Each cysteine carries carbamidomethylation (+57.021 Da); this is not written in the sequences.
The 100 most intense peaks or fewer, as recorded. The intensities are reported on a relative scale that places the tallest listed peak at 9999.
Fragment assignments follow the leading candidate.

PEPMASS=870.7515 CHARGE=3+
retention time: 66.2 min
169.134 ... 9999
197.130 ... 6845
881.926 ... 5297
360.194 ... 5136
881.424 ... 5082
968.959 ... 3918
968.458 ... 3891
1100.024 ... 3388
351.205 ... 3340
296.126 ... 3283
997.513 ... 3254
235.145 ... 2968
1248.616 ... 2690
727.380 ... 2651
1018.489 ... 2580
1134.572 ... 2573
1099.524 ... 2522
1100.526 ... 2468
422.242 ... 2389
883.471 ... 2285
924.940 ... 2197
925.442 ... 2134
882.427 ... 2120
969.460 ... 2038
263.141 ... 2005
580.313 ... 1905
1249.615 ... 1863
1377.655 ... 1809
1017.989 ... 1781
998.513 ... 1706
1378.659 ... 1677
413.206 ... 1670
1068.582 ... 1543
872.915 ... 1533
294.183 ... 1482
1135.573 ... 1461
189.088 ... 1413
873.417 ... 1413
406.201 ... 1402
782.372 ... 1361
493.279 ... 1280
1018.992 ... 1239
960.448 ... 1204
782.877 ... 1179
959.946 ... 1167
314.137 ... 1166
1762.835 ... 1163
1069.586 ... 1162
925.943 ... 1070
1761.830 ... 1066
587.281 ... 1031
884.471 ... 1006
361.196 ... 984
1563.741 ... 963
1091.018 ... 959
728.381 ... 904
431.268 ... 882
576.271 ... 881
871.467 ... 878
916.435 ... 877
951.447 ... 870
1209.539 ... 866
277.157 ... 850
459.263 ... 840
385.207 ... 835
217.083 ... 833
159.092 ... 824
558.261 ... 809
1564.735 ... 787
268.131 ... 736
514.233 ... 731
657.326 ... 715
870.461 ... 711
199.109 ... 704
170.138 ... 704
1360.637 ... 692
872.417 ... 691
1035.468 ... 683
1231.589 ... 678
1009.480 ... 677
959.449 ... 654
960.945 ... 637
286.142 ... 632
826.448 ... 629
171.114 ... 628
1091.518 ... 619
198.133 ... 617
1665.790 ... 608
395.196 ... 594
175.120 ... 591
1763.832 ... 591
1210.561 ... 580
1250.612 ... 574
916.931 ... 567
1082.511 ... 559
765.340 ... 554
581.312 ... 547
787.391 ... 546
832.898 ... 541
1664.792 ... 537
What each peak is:
| m/z | ion |
|---|---|
| 159.092 | immonium W |
| 169.134 | internal-PV-CO |
| 170.138 | internal-PV-CO iso1 |
| 171.114 | internal-TP-CO |
| 189.088 | a2 |
| 197.130 | internal-PV |
| 198.133 | internal-PV iso1 |
| 199.109 | internal-TP |
| 217.083 | b2 |
| 235.145 | internal-VY-CO |
| 263.141 | internal-VY |
| 277.157 | y2-NH3 |
| 286.142 | a3 |
| 294.183 | y2 |
| 296.126 | b3-H2O |
| 314.137 | b3 |
| 351.205 | y3 |
| 360.194 | internal-PVY |
| 361.196 | internal-PVY iso1 |
| 385.207 | a4 |
| 395.196 | b4-H2O |
| 413.206 | b4 |
| 422.242 | y4 |
| 459.263 | internal-PVYV |
| 493.279 | y5 |
| 514.233 | internal-PTWE |
| 558.261 | b5-H2O |
| 576.271 | b5 |
| 580.313 | y6 |
| 581.312 | y6 iso1 |
| 657.326 | b6-H2O |
| 727.380 | y7 |
| 728.381 | y7 iso1 |
| 765.340 | internal-PTWENH |
| 782.372 | y14++ |
| 782.877 | y14++ iso1 |
| 826.448 | y8 |
| 832.898 | y15++ |
| 872.417 | y16-H2O++ |
| 872.915 | y16-NH3++ |
| 873.417 | y16-NH3++ iso1 |
| 881.424 | y16++ |
| 881.926 | y16++ iso1 |
| 882.427 | y16++ iso2 |
| 883.471 | y9 |
| 884.471 | y9 iso1 |
| 916.435 | y17-NH3++ |
| 916.931 | y17-NH3++ iso1 |
| 924.940 | y17++ |
| 925.442 | y17++ iso1 |
| 925.943 | y17++ iso2 |
| 959.449 | y18-H2O++ |
| 959.946 | y18-NH3++ |
| 960.448 | y18-NH3++ iso1 |
| 960.945 | y18-NH3++ iso2 |
| 968.458 | y18++ |
| 968.959 | y18++ iso1 |
| 969.460 | y18++ iso2 |
| 997.513 | y10 |
| 998.513 | y10 iso1 |
| 1009.480 | y19-NH3++ |
| 1017.989 | y19++ |
| 1018.489 | y19++ iso1 |
| 1018.992 | y19++ iso2 |
| 1091.018 | y20-NH3++ |
| 1091.518 | y20-NH3++ iso1 |
| 1099.524 | y20++ |
| 1100.024 | y20++ iso1 |
| 1100.526 | y20++ iso2 |
| 1134.572 | y11 |
| 1135.573 | y11 iso1 |
| 1231.589 | y12-NH3 |
| 1248.616 | y12 |
| 1249.615 | y12 iso1 |
| 1250.612 | y12 iso2 |
| 1360.637 | y13-NH3 |
| 1377.655 | y13 |
| 1378.659 | y13 iso1 |
| 1563.741 | y14 |
| 1564.735 | y14 iso1 |
| 1664.792 | y15 |
| 1665.790 | y15 iso1 |
| 1761.830 | y16 |
| 1762.835 | y16 iso1 |
| 1763.832 | y16 iso2 |
Best match: DTPVYVSSPTWENHNGVFSAAGFK
How sure: very strong, 99%
Other contenders: none
Modified residues: none; Molecular formula: C119H168N30O37; Theoretical neutral mass: 2609.2187 Da; Precursor mass error: +5.4 ppm; Explained intensity: 92%; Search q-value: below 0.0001; Taxon: Zalophus californianus; Order not fixed by the main ion series: D1-T2, F23-K24

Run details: Origin (species): Zalophus californianus. Enzyme: trypsin. The instrument was Orbitrap Fusion Lumos.